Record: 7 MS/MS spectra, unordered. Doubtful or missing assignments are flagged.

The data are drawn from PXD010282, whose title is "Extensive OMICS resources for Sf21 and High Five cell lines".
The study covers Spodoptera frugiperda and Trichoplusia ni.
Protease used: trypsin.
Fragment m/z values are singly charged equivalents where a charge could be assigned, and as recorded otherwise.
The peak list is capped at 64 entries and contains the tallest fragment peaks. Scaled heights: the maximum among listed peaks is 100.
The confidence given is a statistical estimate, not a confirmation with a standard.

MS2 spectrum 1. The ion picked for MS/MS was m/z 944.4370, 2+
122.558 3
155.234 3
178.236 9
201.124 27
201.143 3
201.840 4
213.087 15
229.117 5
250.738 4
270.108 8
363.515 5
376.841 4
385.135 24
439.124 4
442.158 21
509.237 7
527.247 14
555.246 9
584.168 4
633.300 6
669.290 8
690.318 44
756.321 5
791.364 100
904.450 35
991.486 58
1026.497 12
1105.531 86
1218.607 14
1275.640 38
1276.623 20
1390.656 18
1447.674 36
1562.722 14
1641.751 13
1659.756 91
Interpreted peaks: 633.30: y6, 690.32: y7, 791.36: y8, 904.45: y9, 991.49: y10, 1105.53: y11, 1218.61: y12, 1275.64: y13, 1390.66: y14, 1447.67: y15, 1562.72: y16, 1659.76: y17, 229.12: b2, 1641.75: y17-H2O, 201.12: a2, 213.09: int(PD), 270.11: int(PDG), 385.14: int(PDGN[Deamidated]), 442.16: int(PDGN[Deamidated]G), 555.25: int(PDGN[Deamidated]GI)
Putative IDs:
#1 EVPDGN[Deamidated]GINSITGGGEQSR | very high
Mods: deamidation on N6; Chemical formula: C75H122N24O33; Matched intensity: 86%; Precursor neutral mass: 1886.859 Da

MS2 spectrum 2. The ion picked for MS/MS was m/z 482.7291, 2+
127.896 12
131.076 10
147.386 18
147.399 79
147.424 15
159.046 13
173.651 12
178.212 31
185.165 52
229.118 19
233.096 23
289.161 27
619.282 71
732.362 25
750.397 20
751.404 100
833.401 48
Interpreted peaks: 289.16: y2, 619.28: y5, 732.36: y6, 833.40: y7, 233.10: b2
Putative IDs:
#1 MTISQN[Deamidated]NR | high
Mods: deamidation on N6; Chemical formula: C37H65N13O15S; Matched intensity: 34%; Precursor neutral mass: 963.444 Da

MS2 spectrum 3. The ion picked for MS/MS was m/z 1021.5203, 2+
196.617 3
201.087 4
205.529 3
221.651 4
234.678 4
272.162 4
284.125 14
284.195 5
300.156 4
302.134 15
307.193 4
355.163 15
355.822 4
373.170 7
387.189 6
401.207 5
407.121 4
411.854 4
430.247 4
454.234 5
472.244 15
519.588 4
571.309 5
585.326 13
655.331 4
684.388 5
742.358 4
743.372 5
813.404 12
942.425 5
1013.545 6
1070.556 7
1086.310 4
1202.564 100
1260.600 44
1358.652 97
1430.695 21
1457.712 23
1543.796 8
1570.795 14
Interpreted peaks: nothing assigned
Putative IDs: no peptide assigned
Precursor neutral mass: 2041.026 Da

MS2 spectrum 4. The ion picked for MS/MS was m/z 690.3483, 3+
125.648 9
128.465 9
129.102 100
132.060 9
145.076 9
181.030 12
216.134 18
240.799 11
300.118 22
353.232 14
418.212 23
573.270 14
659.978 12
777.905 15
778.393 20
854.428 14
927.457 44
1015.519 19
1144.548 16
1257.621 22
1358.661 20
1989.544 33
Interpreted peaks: 573.27: y4, 1144.55: y9, 1257.62: y10, 1358.66: y11, 777.91: y13 2+, 927.46: y16 2+, 216.13: b2, 129.10: y1-H2O, 418.21: y3-H2O, 300.12: int(PSD)
Putative IDs:
#1 SKPSDPVTLESVQQHW[Oxidation]SK | very low
Precursor neutral mass: 2068.023 Da

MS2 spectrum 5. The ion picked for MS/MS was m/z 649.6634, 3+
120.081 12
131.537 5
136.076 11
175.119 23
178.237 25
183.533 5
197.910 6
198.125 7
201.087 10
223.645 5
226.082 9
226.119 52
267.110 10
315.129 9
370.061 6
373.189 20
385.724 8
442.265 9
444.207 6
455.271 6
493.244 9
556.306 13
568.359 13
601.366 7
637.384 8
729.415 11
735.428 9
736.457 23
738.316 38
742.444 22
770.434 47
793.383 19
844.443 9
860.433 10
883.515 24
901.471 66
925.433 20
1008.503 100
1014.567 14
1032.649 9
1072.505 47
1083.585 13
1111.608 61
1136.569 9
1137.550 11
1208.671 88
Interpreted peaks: 175.12: y1, 601.37: y5, 729.42: y6, 844.44: y7, 901.47: y8, 1014.57: y9, 1111.61: y10, 556.31: y10 2+, 1208.67: y11, 738.32: b6, 444.21: int(QSEV), 120.08: immonium F
Putative IDs:
#1 FM[Oxidation]QSEVPPLGDQDVLVR isolated at M+1 | very high
Mods: oxidation on M2; Chemical formula: C85H136N22O28S; Matched intensity: 37%; Precursor neutral mass: 1945.968 Da (M+1 peak)

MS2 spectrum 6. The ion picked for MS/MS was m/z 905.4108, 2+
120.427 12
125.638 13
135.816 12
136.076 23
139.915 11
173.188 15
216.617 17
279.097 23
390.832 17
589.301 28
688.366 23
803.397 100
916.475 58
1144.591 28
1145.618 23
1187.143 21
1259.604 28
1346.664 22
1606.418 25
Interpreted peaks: 589.30: y5, 688.37: y6, 803.40: y7, 916.48: y8, 1144.59: y10, 1259.60: y11, 1346.66: y12, 279.10: b2, 136.08: immonium Y
Putative IDs:
#1 YDANSDDLIDVIEGN[Deamidated]R | high
Mods: deamidation on N15; Chemical formula: C75H116N20O32; Matched intensity: 67%; Precursor neutral mass: 1808.807 Da

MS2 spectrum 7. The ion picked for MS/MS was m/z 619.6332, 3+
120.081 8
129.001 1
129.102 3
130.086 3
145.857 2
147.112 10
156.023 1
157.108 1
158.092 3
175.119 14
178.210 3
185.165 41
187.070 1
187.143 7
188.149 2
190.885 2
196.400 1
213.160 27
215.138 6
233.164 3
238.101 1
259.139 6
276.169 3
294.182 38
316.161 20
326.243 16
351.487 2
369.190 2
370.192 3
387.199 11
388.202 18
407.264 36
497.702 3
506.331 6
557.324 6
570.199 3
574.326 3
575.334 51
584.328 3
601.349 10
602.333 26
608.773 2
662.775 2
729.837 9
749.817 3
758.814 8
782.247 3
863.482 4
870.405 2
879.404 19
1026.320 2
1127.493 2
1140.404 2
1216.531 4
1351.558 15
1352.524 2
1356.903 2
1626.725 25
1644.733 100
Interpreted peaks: 147.11: y1, 294.18: y2, 407.26: y3, 506.33: y4, 863.48: y7, 1216.53: y10, 608.77: y10 2+, 729.84: y12 2+, 1644.73: y14, 879.40: y15 2+, 213.16: b2, 1351.56: b12, 129.10: y1-H2O, 130.09: y1-NH3, 276.17: y2-H2O, 1127.49: y9-H2O, 1626.73: y14-H2O, 870.41: y15-H2O 2+, 185.17: a2, 187.07: int(GE), 326.24: int(IVL), 120.08: immonium F
Putative IDs:
#1 VIGELEAEDEDIVLFK, carrying a calcium ion in place of two protons (+37.947 Da) at an undetermined site | high
Precursor neutral mass: 1855.878 Da